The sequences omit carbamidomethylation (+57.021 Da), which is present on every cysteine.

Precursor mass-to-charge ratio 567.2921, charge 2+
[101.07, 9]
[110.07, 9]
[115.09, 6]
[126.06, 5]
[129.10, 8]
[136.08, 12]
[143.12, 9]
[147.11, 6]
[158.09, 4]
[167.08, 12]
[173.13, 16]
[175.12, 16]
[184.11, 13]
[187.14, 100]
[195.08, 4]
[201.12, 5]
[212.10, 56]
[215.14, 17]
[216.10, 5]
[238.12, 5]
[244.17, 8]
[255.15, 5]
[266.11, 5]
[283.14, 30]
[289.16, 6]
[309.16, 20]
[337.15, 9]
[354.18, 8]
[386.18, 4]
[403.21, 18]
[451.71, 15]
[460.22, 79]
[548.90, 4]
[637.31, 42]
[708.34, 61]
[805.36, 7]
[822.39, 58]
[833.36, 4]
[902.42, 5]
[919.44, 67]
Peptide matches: {"TLPNAAYNNR": "99%"}
Formula: C48H76N16O16 | Monoisotopic mass: 1132.5625 Da | Error: +6.3 ppm | From protein: Olfactomedin-4 (OLFM4, Q6UX06) | Location: 363-372 | Protein's organism: Homo sapiens
Identified fragments:
m/z 187.14: a2
m/z 460.22: y8++
m/z 919.44: y8
m/z 708.34: y6
m/z 822.39: y7
m/z 212.10: int PN
m/z 637.31: y5
m/z 283.14: int PNA
m/z 403.21: y3
m/z 215.14: b2
m/z 175.12: y1
m/z 451.71: y8-NH3++
m/z 184.11: int PN-CO
m/z 136.08: Imm-Y
m/z 354.18: int PNAA
m/z 805.36: y7-NH3
m/z 289.16: y2
m/z 902.42: y8-NH3
m/z 158.09: y1-NH3
m/z 386.18: y3-NH3

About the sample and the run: Derived from Homo sapiens. Experimental condition: material: colorectal tissue, microdissected cells (FFPE); clinical group: cancer. Fragmentation mode: HCD.